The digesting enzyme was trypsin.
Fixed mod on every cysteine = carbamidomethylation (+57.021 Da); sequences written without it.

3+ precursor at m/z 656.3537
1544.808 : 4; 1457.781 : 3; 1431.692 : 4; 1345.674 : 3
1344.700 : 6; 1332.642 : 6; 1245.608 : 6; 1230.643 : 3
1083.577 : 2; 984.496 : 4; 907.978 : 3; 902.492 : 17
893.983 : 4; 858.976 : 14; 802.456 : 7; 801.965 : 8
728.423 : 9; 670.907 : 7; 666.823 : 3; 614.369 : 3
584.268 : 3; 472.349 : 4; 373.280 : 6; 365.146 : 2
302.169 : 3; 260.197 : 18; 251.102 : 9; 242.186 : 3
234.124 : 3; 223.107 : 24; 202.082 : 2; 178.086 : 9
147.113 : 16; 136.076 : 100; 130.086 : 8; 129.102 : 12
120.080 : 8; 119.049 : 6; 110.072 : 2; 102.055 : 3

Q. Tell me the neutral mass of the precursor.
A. That works out to 1966.039 Da: (m/z − 1.00728) × 3.

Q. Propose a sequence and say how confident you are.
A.
1. YSNFDILRDELEVILK: 0.99

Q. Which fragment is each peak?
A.
  147.11 y1
  260.20 y2
  373.28 y3
  472.35 y4
  614.37 y10++
  670.91 y11++
  728.42 y12++
  801.97 y13++
  858.98 y14++
  902.49 y15++
  251.10 b2
  365.15 b3
  129.10 y1-H2O
  130.09 y1-NH3
  242.19 y2-H2O
  893.98 y15-NH3++
  223.11 a2
  202.08 internal SN
  102.06 immonium E
  120.08 immonium F
  136.08 immonium Y